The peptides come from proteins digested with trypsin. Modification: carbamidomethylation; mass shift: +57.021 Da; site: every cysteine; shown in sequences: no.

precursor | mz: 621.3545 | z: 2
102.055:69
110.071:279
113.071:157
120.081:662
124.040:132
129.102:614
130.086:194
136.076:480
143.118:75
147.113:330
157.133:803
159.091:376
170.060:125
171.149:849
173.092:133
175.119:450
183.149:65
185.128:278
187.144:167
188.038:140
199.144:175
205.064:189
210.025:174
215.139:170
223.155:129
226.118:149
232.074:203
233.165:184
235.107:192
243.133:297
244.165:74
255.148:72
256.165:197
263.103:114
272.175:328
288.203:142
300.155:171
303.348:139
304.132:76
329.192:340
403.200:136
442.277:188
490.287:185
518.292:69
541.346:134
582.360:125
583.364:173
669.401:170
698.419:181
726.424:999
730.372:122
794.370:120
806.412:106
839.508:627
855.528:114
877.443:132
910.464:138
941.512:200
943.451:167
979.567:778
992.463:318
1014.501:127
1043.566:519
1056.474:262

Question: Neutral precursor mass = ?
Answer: 1240.694 Da; that is (m/z − 1.00728) times 2.

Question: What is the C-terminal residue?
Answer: Arginine, R.

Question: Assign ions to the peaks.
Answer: y1 +R = 175.119, y2 +P = 272.175, y3 +G = 329.192, y4 +L = 442.277, y5 +V = 541.346, y6 +Q = 669.401, y7 +G = 726.424, y8 +L = 839.508, y10 +GM(+15.99) = 1043.566, b2 +VV = 199.144, b3 +G = 256.165, b4 +M(+15.99) = 403.200, y2-NH3 = 255.148, y10-CH4SO = 979.567, a2 = 171.149, internal VGM(+15.99) = 304.132

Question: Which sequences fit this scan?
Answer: VVGM(+15.99)LGQVLGPR, probability 99%